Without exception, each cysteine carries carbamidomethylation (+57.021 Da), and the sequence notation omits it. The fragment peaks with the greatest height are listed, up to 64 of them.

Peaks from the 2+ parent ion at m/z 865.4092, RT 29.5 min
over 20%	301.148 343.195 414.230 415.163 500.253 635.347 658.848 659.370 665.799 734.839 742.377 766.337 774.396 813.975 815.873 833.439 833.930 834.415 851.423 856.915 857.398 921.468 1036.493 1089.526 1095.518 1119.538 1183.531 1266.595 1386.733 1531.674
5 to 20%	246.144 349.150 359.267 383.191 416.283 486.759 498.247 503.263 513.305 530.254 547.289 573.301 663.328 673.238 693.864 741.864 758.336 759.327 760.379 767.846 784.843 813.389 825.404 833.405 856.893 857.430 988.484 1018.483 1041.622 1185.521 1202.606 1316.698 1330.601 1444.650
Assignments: 359.267 y3 +VLK, 416.283 y4 +G, 659.370 y6 +EN, 774.396 y7 +D, 921.468 y8 +F, 1036.493 y9 +D, 1183.531 y10 +M[+15.9949], 1330.601 y11 +F, 665.799 y11(2+), 1444.650 y12 +N, 1531.674 y13 +S, 766.337 y13(2+), 815.873 y14(2+) +V, 547.289 b5, 513.305 y5-NH3, 1018.483 y9-H2O, 1119.538 y10-CH4SO, 1266.595 y11-CH4SO, 383.191 b4-NH3, 530.254 b5-NH3, 833.405 p-CH4SO(2+), 856.893 p-NH3(2+), 301.148 VSN internal, 349.150 SNF internal, 857.398 p-NH3(2+) iso1
Potential peptides:
1) VVSNFM[+15.9949]DFDENGVLK (prob. 0.99)
PTMs: oxidation on M6 | Monoisotopic mass: 1728.8029 Da | Error: +0.6 ppm | Matched intensity: 43% | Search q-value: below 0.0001 | From protein: Cytosolic 5'-nucleotidase 3A (Nt5c3a, Q9D020) | Protein positions: 221-235 | Observed mass: 1728.804 Da | Residues the ladder does not order: E10-N11, V13-K15

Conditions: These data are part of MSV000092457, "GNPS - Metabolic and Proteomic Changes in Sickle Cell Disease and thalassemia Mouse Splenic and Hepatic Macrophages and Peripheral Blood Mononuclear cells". In terms of species, the sample is from Mus musculus. Recorded for this sample: material: spleen macrophages; health: beta-thalassemia; genotype: Hbbth3/+ (heterozygous beta1/beta2 globin deletion). Digestion of the proteins employed trypsin. Mass spectrometer: timsTOF Pro 2.